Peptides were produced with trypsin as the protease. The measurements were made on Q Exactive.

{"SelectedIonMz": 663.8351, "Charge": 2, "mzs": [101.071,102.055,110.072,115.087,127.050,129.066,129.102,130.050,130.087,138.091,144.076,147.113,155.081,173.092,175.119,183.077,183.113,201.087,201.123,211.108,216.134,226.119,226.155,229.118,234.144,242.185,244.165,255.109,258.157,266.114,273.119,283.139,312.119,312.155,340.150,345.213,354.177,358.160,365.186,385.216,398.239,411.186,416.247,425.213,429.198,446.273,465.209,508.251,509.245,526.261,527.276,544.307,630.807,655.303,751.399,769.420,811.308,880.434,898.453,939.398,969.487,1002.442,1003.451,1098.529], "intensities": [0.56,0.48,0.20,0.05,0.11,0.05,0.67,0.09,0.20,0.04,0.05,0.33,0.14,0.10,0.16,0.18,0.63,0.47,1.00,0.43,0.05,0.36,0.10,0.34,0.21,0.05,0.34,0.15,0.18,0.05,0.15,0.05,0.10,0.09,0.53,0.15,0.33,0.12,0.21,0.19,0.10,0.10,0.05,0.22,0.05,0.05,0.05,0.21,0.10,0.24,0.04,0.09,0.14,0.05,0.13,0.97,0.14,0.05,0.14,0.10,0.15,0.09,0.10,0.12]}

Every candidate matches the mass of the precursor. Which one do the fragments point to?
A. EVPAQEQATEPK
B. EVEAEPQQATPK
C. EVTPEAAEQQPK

B = EVEAEPQQATPK.

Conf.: 90%
Ions assigned: 147.11 (y(1) +K) | 244.17 (y(2) +P) | 345.21 (y(3) +T) | 416.25 (y(4) +A) | 544.31 (y(5) +Q) | 769.42 (y(7) +PQ) | 385.22 (y(7)^2) | 898.45 (y(8) +E) | 969.49 (y(9) +A) | 1098.53 (y(10) +E) | 229.12 (b(2) +EV) | 358.16 (b(3) +E) | 429.20 (b(4) +A) | 655.30 (b(6) +EP) | 129.10 (y(1)-18) | 130.09 (y(1)-17) | 226.16 (y(2)-18) | 398.24 (y(4)-18) | 527.28 (y(5)-17) | 751.40 (y(7)-18) | 211.11 (b(2)-18) | 340.15 (b(3)-18) | 411.19 (b(4)-18) | 102.06 (a(1)) | 201.12 (a(2)) | 155.08 (int. AT-18) | 173.09 (int. AT) | 183.08 (int. EA-18) | 201.09 (int. EA) | 226.12 (int. PQ) | 354.18 (int. PQQ) | 425.21 (int. PQQA) | 526.26 (int. PQQAT) | 101.07 (Imm-Q)